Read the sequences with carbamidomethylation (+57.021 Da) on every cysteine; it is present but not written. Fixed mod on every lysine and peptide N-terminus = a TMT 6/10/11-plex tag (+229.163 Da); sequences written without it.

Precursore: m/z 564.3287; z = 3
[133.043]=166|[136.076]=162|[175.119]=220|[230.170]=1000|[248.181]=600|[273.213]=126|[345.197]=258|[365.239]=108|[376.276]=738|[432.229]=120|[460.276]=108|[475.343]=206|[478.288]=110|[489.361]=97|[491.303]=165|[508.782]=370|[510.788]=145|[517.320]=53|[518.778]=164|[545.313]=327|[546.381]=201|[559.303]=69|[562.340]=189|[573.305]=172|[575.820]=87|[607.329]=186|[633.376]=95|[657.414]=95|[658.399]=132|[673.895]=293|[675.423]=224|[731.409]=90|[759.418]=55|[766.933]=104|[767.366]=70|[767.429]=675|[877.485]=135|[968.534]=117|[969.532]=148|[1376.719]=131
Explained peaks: 230.17 is whole tag; 345.20 is b1; 376.28 is y1; 432.23 is b2; 475.34 is y2; 508.78 is b7++; 517.32 is a3; 545.31 is b3; 546.38 is y3; 573.31 is b8++; 657.41 is y4-H2O; 658.40 is b4; 673.90 is y10++; 675.42 is y4; 877.49 is y6
Top hit: DSILRSDEAVK
Posterior probability: 0.99
Modified residues: only the fixed ones; Precursor error: -1.4 ppm; Share of listed intensity explained: 51%; Bonds covered: 9 of 10; Source protein: Fatty acid synthase (FASN, P49327); Residues the ladder does not order: S6-D7

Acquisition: Origin (species): Homo sapiens. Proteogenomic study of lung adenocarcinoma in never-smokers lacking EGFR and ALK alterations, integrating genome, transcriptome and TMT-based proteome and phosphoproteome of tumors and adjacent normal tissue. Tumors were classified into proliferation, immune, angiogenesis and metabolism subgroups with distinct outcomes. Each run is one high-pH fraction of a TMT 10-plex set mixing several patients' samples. Conditions of this sample: material: lung tissue; clinical group: never-smoker lung adenocarcinoma without EGFR or ALK alteration; extract: tryptic peptides, high-pH reversed-phase fraction, global proteome; fraction: 11. Enzymatic digestion was performed using trypsin. MS2 spectra: HCD, acquired on Q Exactive.